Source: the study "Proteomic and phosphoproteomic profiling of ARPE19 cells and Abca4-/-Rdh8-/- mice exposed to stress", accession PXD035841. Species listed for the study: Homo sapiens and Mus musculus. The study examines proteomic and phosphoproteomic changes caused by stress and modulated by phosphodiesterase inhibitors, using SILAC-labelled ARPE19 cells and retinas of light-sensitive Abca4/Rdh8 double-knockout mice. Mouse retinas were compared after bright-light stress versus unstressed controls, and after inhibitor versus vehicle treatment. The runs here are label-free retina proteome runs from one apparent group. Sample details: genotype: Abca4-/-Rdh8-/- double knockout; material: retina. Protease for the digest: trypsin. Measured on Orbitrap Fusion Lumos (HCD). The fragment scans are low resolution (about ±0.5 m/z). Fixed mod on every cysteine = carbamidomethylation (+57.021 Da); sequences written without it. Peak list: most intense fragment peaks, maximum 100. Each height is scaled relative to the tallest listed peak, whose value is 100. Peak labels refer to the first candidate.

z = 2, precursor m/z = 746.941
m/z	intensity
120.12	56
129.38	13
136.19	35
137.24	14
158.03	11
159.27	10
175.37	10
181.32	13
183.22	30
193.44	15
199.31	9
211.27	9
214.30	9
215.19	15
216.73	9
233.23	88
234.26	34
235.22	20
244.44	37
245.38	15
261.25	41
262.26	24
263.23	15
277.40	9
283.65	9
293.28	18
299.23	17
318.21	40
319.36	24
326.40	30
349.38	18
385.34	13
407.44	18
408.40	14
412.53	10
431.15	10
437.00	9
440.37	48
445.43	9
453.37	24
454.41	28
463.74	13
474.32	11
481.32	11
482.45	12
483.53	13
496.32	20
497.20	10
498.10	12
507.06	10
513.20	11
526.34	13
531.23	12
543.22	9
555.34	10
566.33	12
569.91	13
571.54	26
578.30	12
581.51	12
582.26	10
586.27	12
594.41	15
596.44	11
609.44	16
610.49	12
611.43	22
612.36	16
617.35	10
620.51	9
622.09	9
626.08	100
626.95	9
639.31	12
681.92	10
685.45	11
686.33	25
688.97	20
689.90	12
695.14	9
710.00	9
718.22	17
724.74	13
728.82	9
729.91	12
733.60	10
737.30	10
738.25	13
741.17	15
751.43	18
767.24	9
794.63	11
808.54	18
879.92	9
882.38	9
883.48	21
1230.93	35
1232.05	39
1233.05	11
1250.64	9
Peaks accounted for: {"y(11) 2+": 626.08, "imm. F": 120.12, "b(11)": 1230.93, "b(5)": 566.33, "b(7)-H2O": 794.63, "y(1)": 175.37, "a(2)": 214.30}
Rank 1: KLPARVFFTLGSR via the M+1 peak
ID confidence: 90%
Modified residues: none
Share of listed intensity explained: 13%
Observed mass: 1491.867 Da (M+1 peak)